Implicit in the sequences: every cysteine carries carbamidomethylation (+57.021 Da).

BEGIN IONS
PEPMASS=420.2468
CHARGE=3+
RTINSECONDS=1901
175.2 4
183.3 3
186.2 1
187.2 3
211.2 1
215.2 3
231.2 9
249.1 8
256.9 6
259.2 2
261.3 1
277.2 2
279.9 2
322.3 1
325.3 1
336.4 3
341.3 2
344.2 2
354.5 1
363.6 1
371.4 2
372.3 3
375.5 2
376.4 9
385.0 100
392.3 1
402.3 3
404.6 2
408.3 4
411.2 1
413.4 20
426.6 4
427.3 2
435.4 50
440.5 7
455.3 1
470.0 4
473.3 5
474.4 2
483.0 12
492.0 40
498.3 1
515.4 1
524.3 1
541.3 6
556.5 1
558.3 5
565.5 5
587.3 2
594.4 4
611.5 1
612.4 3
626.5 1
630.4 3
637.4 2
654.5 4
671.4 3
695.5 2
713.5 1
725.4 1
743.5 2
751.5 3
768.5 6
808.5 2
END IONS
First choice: EFLTPINIRR
Probability correct: 99%
Runners-up: none close
PTMs: none | Formula: C57H95N17O15 | Monoisotopic mass: 1257.7194 Da | Explained intensity: 68% | Neutral mass: 1257.719 Da | Residues whose order the peaks leave open: I8-R9
What each peak is: 175.2 y1, 249.1 a2, 277.2 b2, 336.4 y5^2, 372.3 b3-18, 376.4 y6-17^2, 385.0 y6^2, 408.3 b7^2, 435.4 y7^2, 473.3 b4-18, 474.4 b4-18 13C, 483.0 y8-18^2, 492.0 y8^2, 541.3 y4-17, 558.3 y4, 565.5 y9^2, 671.4 y5, 768.5 y6

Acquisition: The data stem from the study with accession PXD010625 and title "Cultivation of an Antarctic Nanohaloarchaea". The enzyme used for digestion was trypsin. Acquired on Orbitrap Fusion Lumos. Expect fragment mass errors of up to 0.5 m/z.